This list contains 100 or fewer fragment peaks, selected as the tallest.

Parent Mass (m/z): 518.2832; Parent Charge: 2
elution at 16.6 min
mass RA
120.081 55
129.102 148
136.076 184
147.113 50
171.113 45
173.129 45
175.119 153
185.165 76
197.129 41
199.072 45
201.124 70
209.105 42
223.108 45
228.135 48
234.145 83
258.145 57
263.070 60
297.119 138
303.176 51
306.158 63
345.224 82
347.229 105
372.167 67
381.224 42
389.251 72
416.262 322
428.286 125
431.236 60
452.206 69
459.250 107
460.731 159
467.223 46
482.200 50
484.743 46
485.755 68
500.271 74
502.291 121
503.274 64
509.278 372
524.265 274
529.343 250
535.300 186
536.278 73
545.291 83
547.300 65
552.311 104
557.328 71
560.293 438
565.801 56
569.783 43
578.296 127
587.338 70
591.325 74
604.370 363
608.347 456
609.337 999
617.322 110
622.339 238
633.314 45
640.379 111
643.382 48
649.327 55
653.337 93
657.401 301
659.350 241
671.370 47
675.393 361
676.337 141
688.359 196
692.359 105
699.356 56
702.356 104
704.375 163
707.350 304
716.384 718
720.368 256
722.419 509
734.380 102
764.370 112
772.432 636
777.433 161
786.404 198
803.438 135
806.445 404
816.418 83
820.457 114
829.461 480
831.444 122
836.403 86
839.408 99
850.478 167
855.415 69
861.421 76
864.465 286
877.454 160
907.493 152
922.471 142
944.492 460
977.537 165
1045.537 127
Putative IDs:
1. QGQLGYTLR	almost certain, 99%
PTMs: none; Share of listed intensity explained: 19%; Backbone bonds with an ion: 7 of 8; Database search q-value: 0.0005; Source protein: Uncharacterized protein (PPAR00522_LOCUS19898, A0A7S0YQZ0); Precursor neutral mass: 1034.552 Da; Order not fixed by the main ion series: T7-L8
Peak assignments: 175.119 y1 | 389.251 y3 | 552.311 y4 | 609.337 y5 | 722.419 y6 | 850.478 y7 | 907.493 y8 | 591.325 y5-H2O | 297.119 b3-NH3 | 467.223 b5-NH3 | 509.278 prec-H2O++ | 136.076 imm. Y

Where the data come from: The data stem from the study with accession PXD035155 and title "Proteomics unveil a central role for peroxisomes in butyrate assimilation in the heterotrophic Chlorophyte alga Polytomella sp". Taxonomy: Polytomella sp. SAG 198.80. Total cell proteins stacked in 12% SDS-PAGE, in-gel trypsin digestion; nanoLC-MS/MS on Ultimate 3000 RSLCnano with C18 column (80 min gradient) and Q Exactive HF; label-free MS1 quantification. The sample: strain: SAG 198.80; material: cells; medium: HAP medium with acetate (1 gC/L); time: exponential growth phase. The enzyme used for digestion was trypsin. Instrument of acquisition: Q Exactive HF.